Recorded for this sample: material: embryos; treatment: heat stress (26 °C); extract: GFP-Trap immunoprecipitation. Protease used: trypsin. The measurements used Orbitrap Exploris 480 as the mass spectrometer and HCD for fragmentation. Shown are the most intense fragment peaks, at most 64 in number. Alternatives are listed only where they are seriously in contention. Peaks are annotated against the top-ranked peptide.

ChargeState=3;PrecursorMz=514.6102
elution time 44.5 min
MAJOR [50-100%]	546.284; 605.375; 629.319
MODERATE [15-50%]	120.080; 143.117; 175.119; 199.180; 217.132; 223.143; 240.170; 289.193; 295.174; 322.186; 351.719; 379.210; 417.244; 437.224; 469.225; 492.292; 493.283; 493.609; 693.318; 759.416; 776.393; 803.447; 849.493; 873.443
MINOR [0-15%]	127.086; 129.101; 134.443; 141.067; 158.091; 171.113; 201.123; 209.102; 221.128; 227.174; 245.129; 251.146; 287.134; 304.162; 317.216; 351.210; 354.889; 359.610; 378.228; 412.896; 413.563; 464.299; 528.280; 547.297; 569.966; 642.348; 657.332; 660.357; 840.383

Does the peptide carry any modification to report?
Yes, this peptide carries oxidation on M9.

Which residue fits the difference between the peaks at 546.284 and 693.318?
They sit 147.034 apart, and that matches methionine (M) with oxidation (residue mass 147.035).

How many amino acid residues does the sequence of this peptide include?
It contains 13 residues.

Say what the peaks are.
175.12 = y1 | 304.16 = y2 | 417.24 = y3 | 546.28 = y4 | 693.32 = y5 | 840.38 = y6 | 469.23 = y7++ | 171.11 = b2 | 379.21 = b4 | 492.29 = b5 | 605.38 = b6 | 351.72 = b7++ | 849.49 = b8 | 158.09 = y1-NH3 | 287.13 = y2-NH3 | 528.28 = y4-H2O | 776.39 = y6-CH4SO | 873.44 = y7-CH4SO | 437.22 = y7-CH4SO++ | 143.12 = a2 | 351.21 = a4 | 464.30 = a5 | 199.18 = internal LL-CO | 209.10 = internal AH | 217.13 = internal PF-CO | 227.17 = internal LL | 245.13 = internal PF | 322.19 = internal AHL | 120.08 = immonium F

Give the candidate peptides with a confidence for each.
* AVAHLLPFM(+15.99)EIER [near certain, 99%]

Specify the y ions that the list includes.
y1, y2, y3, y4, y5, y6 and y7.

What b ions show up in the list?
b2, b4, b5, b6, b7 and b8.